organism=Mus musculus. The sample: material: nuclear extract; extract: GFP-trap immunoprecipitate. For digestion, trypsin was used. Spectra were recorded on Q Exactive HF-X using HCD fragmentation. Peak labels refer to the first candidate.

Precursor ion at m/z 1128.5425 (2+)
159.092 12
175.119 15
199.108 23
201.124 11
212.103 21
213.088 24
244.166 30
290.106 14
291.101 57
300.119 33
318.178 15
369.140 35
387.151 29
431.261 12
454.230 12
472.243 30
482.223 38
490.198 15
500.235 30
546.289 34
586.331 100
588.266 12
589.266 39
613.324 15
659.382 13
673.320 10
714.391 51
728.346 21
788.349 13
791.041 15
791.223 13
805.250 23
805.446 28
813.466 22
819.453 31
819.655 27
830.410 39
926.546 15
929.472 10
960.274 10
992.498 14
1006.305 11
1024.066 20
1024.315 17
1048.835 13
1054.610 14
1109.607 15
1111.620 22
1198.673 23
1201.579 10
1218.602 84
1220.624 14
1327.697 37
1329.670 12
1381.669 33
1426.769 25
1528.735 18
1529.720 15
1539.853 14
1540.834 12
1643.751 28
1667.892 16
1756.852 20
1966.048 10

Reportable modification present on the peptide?
Negative.

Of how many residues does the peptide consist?
Length: 20 residues.

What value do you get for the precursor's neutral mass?
A neutral mass of 2255.070 Da follows from (m/z − 1.00728) × 2.

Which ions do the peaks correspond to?
y3 (318.18) | y4 (431.26) | y5 (546.29) | y9 (992.50) | y11 (1218.60) | y12 (1381.67) | y13 (1528.74) | y14 (1643.75) | y15 (1756.85) | b2 (213.09) | b3 (300.12) | b4 (387.15) | b5 (500.24) | b6 (613.32) | b7 (728.35) | y11-17 (1201.58) | b4-18 (369.14) | b5-18 (482.22) | a5 (472.24) | internal-PEDFAI (673.32)

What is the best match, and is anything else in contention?
PDSSIIDFYPEDFAIDLNGK
ID confidence: very high, 99%
Other contenders: n/a

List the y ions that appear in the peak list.
y3, y4, y5, y9, y11, y12, y13, y14 and y15.

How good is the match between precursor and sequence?
Compared with the calculated m/z (1128.5390), the error amounts to +3.1 ppm.